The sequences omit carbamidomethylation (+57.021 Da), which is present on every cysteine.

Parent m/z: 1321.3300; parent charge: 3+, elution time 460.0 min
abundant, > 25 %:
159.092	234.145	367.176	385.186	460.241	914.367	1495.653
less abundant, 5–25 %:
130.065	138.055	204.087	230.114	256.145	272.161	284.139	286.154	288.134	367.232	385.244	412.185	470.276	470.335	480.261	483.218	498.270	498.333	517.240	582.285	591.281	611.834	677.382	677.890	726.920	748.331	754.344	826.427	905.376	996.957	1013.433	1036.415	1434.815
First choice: LASLIDGSSPVSILVWTTQPWTIPANEAVCYMPESK picked at isotope +1 (very likely, 90%)
Modifications: only the fixed ones
Explained intensity: 84%
Bond coverage: 11 of 35
From protein: Isoleucine--tRNA ligase, mitochondrial (IARS2, Q9NSE4)
Location: 282-317
Taxon: Homo sapiens
Measured neutral mass: 3960.968 Da (M+1 peak)
Order not fixed by the main ion series: L1-S3, D6-Q19, P20-I23, P24-A28, P33-E34, S35-K36
Peak annotations: 159.092 is immonium W | 230.114 is TQ internal | 234.145 is y2 | 256.145 is PW-CO internal | 272.161 is b3 | 284.139 is PW internal | 286.154 is VW internal | 288.134 is WT internal | 367.176 is PWT-H2O internal | 367.232 is b4-H2O | 385.186 is PWT internal | 385.244 is b4 | 412.185 is PANE internal | 460.241 is y4 | 470.335 is a5 | 483.218 is PANEA internal | 498.270 is PWTI internal | 498.333 is b5 | 517.240 is WTTQ internal | 582.285 is PANEAV internal | 591.281 is y5 | 748.331 is y13^2+ | 754.344 is y6 | 826.427 is b9-H2O | 914.367 is y7 | 996.957 is y17^2+ | 1013.433 is y8 | 1434.815 is b15-H2O | 1495.653 is y13

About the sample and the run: organism=Homo sapiens. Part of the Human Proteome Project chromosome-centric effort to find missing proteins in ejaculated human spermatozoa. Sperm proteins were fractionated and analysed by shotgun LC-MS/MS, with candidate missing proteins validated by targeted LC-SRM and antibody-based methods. Experimental condition: material: ejaculated spermatozoa. enzyme=trypsin. Fragmentation type: HCD.